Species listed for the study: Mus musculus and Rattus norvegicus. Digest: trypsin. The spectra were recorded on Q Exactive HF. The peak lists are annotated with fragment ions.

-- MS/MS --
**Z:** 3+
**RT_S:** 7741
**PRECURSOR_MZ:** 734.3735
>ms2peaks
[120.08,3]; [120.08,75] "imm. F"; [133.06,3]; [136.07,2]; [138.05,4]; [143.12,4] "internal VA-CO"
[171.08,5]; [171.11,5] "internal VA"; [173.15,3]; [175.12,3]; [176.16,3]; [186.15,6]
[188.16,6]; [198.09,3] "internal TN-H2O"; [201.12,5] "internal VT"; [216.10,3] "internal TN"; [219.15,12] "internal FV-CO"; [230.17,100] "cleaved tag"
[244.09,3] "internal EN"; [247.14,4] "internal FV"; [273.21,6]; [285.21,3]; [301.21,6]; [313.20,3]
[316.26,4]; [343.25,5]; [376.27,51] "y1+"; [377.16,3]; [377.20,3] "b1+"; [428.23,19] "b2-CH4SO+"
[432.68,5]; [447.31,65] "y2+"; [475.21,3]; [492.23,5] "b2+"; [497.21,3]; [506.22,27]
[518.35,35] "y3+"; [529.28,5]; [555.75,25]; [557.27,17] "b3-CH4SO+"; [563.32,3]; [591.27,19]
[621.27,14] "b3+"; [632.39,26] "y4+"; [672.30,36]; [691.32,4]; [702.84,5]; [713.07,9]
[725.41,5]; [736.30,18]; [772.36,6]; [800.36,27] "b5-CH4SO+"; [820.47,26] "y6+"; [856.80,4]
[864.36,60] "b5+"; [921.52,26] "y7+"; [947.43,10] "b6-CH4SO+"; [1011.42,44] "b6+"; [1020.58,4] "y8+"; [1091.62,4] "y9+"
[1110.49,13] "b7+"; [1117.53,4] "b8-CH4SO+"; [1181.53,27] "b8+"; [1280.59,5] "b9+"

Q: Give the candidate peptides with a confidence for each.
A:
1. [TMT6plex]-M[Oxidation]DENEFVAVTSTNAAK[TMT6plex] (confidence 0.99)

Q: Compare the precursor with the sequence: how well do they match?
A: Calc. m/z 734.3769, error -4.6 ppm.

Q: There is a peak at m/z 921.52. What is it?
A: m/z 921.52 = y7+; the last 7 residues (TSTNAAK), charge 1+.

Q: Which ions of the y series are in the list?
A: y1, y2, y3, y4, y6, y7, y8 and y9.